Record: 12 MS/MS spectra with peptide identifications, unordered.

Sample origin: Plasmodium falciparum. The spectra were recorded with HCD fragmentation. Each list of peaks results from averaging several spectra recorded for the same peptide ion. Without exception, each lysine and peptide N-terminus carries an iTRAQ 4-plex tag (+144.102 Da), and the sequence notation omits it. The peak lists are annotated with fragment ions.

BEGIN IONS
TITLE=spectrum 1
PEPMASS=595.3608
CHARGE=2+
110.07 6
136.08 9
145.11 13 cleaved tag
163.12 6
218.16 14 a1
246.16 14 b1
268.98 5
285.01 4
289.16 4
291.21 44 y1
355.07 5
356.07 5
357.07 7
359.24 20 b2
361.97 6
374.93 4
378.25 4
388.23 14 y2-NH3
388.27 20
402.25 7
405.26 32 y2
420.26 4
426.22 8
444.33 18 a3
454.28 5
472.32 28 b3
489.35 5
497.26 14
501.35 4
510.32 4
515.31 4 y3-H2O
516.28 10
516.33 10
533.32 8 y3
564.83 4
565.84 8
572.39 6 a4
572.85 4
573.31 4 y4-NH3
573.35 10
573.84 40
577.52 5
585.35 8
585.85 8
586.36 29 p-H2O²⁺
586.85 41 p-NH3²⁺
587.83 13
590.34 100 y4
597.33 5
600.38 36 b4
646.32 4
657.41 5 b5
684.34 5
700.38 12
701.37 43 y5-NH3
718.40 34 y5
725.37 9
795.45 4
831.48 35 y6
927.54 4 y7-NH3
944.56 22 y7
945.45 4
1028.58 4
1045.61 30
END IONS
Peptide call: TLLQGQNK (confident, 99%)
Molecular formula: C46[13C]6H92N14[15N]2O15; Cleavages seen: 7 of 7

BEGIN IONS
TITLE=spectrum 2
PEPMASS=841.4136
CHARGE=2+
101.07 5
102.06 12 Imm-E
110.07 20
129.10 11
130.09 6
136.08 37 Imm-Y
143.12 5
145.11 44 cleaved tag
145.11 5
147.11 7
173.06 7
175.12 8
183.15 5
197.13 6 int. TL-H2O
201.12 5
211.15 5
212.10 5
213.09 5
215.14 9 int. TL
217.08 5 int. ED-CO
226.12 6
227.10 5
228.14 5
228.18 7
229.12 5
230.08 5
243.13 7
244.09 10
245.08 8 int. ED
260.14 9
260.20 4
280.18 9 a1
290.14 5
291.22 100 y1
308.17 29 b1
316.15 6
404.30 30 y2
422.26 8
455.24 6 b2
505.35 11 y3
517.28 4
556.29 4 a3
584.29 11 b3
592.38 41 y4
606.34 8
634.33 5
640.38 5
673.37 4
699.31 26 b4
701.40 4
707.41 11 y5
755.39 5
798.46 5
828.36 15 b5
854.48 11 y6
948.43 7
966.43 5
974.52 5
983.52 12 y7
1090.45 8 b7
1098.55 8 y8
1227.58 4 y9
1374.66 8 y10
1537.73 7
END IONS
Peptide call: YFEDEFDSTLK (confident, 99%)
Molecular formula: C72[13C]6H112N14[15N]2O25; Cleavages seen: 10 of 10

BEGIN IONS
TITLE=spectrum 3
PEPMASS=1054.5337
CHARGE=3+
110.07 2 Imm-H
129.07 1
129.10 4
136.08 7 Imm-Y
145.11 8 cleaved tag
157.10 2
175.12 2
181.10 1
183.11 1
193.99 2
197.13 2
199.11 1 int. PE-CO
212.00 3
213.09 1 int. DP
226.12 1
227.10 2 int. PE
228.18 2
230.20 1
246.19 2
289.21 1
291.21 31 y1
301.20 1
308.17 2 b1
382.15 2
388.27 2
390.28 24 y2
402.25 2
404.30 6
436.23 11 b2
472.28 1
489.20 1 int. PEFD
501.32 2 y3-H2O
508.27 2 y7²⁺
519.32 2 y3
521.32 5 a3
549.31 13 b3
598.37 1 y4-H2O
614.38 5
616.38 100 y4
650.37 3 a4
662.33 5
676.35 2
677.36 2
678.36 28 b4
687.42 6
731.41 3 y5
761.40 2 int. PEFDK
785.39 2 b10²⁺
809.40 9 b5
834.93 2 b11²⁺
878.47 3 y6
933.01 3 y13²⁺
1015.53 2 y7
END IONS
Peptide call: YQIEMPEFDKVVESYHFDPEVK (confident, 99%)
Molecular formula: C138[13C]9H217N30[15N]3O42S; Cleavages seen: 15 of 21

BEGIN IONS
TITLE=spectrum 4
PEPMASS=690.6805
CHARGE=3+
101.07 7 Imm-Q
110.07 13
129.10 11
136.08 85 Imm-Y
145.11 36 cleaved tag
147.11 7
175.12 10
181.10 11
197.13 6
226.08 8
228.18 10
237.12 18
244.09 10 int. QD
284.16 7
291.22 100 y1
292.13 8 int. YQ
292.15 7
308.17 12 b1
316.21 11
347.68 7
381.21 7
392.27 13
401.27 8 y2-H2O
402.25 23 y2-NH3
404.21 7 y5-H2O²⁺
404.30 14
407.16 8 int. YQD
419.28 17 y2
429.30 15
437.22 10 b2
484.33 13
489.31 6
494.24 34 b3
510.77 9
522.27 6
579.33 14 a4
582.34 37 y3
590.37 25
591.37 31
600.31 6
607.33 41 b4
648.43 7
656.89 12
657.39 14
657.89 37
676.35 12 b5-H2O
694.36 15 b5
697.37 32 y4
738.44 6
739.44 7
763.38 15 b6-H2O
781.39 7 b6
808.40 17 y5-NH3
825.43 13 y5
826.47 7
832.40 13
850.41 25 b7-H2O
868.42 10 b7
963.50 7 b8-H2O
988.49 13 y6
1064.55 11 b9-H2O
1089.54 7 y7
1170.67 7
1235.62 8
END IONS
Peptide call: YEGISSSLTYQDYQK (confident, 99%)
Molecular formula: C87[13C]6H140N20[15N]2O31; Cleavages seen: 14 of 14

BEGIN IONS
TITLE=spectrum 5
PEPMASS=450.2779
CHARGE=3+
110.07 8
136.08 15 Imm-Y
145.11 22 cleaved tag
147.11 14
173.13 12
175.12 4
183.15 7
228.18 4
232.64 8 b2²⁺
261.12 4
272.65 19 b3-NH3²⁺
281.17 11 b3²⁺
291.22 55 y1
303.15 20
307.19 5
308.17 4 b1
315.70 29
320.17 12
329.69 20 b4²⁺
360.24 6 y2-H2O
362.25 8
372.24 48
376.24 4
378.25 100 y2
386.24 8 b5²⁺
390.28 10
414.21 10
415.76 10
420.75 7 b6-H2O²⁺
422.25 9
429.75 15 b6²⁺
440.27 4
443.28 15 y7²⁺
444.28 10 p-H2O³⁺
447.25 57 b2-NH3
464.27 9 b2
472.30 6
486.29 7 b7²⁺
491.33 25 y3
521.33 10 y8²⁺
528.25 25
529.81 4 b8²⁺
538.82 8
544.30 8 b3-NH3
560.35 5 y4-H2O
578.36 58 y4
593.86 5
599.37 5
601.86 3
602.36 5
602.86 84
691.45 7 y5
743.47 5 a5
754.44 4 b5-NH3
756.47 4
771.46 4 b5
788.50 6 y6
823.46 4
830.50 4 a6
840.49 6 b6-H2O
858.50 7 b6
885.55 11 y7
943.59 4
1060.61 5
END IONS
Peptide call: YRPPLSLSK (confident, 99%)
Molecular formula: C57[13C]6H105N15[15N]2O15; Cleavages seen: 8 of 8

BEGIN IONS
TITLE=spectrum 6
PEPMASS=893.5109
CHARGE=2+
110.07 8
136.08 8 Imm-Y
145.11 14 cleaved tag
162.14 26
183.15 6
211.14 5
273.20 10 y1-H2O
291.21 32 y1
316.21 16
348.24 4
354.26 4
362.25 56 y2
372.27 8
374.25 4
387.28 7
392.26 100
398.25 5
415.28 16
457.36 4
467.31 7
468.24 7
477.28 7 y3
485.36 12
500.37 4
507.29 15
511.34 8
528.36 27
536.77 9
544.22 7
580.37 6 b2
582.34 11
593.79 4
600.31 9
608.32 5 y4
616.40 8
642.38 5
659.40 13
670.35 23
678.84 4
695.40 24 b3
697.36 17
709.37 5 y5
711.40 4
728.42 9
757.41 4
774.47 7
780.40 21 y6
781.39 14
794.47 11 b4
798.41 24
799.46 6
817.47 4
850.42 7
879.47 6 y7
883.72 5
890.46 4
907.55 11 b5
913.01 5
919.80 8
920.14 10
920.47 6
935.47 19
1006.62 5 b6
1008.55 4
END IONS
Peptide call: YKDVLVATMDAK (confident, 99%)
Molecular formula: C72[13C]9H136N17[15N]3O22S; Cleavages seen: 10 of 11

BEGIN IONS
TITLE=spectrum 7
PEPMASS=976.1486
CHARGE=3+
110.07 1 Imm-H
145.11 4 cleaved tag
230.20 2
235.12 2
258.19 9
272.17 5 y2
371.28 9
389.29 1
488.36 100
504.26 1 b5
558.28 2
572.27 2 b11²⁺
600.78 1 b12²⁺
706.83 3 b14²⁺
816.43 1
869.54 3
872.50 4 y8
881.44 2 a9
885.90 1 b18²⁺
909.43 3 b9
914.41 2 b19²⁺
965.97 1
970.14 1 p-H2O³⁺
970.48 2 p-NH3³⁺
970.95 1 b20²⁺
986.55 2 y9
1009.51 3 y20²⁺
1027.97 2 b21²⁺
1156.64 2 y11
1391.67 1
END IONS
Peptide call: TGSGGPGNHPHGPDASAEGLNPYGLVAPR (fairly confident, 90%)
Molecular formula: C123[13C]3H192N39[15N]O41; Cleavages seen: 10 of 28

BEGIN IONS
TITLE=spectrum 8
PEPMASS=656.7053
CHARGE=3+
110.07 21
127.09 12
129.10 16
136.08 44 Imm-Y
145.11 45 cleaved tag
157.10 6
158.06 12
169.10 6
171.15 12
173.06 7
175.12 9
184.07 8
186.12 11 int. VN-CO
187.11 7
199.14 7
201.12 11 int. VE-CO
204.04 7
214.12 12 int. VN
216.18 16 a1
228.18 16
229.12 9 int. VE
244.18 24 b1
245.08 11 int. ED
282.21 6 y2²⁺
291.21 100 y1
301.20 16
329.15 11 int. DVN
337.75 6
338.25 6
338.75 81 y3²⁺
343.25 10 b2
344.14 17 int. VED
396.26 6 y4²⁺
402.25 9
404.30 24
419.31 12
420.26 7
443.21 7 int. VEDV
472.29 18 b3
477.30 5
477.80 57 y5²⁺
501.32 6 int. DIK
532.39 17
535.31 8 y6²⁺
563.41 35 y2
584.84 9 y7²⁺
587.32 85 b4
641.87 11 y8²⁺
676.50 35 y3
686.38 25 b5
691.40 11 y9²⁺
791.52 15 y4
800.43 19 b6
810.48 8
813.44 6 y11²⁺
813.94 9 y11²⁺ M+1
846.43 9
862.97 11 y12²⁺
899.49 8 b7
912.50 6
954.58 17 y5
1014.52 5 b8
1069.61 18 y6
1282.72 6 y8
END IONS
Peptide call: VVEDVNVDYDIKK (confident, 99%)
Molecular formula: C80[13C]9H146N19[15N]3O27; Cleavages seen: 12 of 12

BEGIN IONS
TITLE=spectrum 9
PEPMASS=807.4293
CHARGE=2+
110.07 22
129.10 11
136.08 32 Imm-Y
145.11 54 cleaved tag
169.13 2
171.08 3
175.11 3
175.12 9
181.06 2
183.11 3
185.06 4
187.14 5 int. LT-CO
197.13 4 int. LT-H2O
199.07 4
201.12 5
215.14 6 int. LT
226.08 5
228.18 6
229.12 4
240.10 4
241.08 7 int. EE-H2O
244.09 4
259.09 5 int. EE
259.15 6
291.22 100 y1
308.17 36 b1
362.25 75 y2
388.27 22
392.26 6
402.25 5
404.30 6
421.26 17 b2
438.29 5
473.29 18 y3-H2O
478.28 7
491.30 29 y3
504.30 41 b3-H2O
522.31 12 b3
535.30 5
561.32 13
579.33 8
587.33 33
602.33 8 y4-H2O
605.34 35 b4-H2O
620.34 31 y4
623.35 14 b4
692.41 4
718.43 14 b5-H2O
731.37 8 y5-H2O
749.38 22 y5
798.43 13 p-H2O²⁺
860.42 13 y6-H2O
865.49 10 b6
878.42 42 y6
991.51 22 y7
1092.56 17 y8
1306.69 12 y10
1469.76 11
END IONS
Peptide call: YLTTIEEEEAK (confident, 99%)
Molecular formula: C66[13C]6H116N14[15N]2O25; Cleavages seen: 10 of 10

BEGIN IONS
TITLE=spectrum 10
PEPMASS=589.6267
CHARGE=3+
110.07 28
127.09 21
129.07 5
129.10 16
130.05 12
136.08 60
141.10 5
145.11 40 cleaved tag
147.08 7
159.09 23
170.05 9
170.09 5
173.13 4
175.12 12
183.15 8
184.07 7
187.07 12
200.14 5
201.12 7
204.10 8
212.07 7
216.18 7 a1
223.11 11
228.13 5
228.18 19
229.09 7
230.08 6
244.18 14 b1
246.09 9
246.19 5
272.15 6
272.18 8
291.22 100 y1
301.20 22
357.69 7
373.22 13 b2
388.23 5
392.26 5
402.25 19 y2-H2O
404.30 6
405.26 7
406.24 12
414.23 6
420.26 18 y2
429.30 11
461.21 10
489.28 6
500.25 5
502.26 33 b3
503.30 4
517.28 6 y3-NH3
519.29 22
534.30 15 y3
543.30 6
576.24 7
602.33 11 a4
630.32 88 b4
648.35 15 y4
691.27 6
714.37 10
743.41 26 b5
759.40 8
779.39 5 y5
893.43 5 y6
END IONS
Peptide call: VEEQIMNMNNEK (confident, 99%)
Molecular formula: C67[13C]6H123N19[15N]2O25S2; Cleavages seen: 11 of 11

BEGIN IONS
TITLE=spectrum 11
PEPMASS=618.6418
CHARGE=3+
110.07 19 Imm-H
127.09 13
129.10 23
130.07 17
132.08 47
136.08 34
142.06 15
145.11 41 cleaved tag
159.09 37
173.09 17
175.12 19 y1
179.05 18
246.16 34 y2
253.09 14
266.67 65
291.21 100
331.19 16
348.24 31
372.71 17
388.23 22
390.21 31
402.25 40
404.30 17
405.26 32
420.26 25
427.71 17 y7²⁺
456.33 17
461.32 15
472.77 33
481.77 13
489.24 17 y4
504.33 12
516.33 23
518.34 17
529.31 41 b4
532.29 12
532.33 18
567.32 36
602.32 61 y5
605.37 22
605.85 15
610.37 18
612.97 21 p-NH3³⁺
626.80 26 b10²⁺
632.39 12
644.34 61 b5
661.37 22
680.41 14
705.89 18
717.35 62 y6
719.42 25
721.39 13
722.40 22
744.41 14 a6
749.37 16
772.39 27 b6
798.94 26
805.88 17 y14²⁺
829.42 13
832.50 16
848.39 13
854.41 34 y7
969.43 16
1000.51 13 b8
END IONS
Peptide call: VLGDDQLDHDLNEAR (confident, 99%)
Molecular formula: C74[13C]3H124N23[15N]O29; Cleavages seen: 10 of 14

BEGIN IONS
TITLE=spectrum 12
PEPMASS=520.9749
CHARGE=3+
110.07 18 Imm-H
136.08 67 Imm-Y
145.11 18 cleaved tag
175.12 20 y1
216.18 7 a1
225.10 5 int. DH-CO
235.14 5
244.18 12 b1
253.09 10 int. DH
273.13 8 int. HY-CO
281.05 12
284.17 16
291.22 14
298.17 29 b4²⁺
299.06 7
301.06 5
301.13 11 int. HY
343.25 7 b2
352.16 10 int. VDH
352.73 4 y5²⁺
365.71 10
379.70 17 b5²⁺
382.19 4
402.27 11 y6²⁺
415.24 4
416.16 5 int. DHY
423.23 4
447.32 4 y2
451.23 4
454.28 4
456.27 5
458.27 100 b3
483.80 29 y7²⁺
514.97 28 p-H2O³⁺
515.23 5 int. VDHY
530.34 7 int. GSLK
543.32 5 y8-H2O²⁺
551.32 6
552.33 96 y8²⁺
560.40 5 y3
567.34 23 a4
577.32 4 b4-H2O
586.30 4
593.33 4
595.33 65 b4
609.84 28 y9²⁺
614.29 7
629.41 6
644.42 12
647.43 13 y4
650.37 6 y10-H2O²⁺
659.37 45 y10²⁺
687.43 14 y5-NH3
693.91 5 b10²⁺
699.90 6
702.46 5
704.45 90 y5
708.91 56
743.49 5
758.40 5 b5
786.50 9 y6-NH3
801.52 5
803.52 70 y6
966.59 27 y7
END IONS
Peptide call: VVDHYVGSLKR (confident, 99%)
Molecular formula: C65[13C]6H117N19[15N]2O18; Cleavages seen: 10 of 10